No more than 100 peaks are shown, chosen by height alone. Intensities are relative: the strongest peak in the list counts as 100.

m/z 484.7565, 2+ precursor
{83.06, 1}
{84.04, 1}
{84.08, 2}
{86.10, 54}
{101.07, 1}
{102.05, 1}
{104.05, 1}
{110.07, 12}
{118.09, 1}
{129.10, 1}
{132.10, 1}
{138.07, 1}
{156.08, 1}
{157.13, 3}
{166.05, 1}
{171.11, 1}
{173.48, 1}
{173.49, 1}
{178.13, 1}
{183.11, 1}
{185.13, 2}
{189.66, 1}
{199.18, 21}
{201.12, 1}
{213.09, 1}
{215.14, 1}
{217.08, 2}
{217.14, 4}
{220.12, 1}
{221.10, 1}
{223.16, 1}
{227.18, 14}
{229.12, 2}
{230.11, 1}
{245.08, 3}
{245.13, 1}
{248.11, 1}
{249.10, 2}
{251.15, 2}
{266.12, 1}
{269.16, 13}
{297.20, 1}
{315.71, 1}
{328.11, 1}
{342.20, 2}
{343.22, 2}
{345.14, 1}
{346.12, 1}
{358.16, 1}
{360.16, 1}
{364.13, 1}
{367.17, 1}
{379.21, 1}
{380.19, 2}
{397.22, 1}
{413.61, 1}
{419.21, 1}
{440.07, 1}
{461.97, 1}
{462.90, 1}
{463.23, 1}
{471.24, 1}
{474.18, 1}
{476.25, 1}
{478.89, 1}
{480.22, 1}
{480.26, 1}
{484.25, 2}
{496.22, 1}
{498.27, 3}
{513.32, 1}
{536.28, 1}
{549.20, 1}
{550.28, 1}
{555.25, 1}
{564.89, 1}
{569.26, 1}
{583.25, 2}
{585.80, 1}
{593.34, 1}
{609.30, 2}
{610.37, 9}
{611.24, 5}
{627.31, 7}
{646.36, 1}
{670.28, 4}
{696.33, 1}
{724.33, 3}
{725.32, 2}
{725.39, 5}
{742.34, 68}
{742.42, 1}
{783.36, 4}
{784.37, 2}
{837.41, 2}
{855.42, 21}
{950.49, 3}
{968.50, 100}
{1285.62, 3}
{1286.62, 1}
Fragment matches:
y1	132.10
y2	269.16
y3	397.22
y4	498.27
y5	627.31
y6	742.34
y7	855.42
b2	227.18
b3	342.20
b4	471.24
b7	837.41
b7++	419.21
y2-H2O	251.15
y3-H2O	379.21
y3-NH3	380.19
y4-H2O	480.26
y5-H2O	609.30
y6-H2O	724.33
a2	199.18
prec	968.50
int. LD-CO	201.12
int. DE-CO	217.08
int. LD	229.12
int. TQ	230.11
int. DE	245.08
int. QH	266.12
int. DET-H2O	328.11
int. DET	346.12
int. LDE	358.16
int. TQH	367.17
int. DETQ	474.18
int. ETQH	496.22
imm. E-H2O	84.04
imm. L/I	86.10
imm. Q	101.07
imm. E	102.05
imm. H	110.07
Potential peptides:
1. ILDETQHL: 99%
Calculated monoisotopic mass: 967.4975 Da
Matched intensity: 79%
Backbone bonds with an ion: 7 of 7
Protein: Transcription initiation factor IIE subunit beta (GTF2E2, P29084)
Position in protein: 102-109
Precursor neutral mass: 967.498 Da
Likely also present: MIDPPRAAV, 2+, precursor 485.26. Ions: y1 118.09, b2 245.13, b3 360.16, y5 513.32, y6 610.37, y7 725.39

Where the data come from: The biological material was derived from Homo sapiens. Sample conditions: run type: fraction series; strain: SK-N-MC expressing HLA-A*02:01; material: cells; health: Ewing sarcoma; treatment: untreated; extract: HLA class I peptides (bb7.2 immunoprecipitation); fraction: 5. Peptides analyzed as is, no protease digest. Source instrument: Orbitrap Fusion.